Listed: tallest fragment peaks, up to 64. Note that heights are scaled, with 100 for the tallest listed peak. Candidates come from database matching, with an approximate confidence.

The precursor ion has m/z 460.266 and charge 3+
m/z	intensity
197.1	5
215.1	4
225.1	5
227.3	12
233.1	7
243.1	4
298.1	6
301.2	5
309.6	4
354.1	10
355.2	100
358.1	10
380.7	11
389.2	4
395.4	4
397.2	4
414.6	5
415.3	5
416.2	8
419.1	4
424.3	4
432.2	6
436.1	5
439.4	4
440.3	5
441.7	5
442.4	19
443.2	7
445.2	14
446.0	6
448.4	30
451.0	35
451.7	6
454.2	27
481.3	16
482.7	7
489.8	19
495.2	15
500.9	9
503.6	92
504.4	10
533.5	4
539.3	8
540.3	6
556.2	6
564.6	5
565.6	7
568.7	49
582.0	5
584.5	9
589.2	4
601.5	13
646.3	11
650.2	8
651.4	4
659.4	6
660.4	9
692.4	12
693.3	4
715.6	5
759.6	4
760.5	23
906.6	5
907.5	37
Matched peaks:
ion	m/z
a2	215.1
b2-H2O	225.1
b2	243.1
y2	298.1
y3	355.2
y6(2+)	358.1
b7-H2O(2+)	380.7
b4-H2O	397.2
y10(2+)	568.7
y5	601.5
b6-H2O	646.3
y6	715.6
b7-H2O	760.5
b8-H2O	907.5
Potential peptides:
1. ELGDK(+8.01)INFVGIR(+10.01) | confident
Theoretical neutral mass: 1377.7735 Da | Intensity explained: 35% | Source protein: Nicotinate phosphoribosyltransferase (nadC, A0A0H3K9A0) | Residues whose order the peaks leave open: E1-L2, G3-I6, F8-V9, I11-R12

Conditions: Biological source: Staphylococcus aureus subsp. aureus str. Newman. The protease here was trypsin. Method used for fragmentation: CID. The fragment scans are low resolution (about ±0.5 m/z).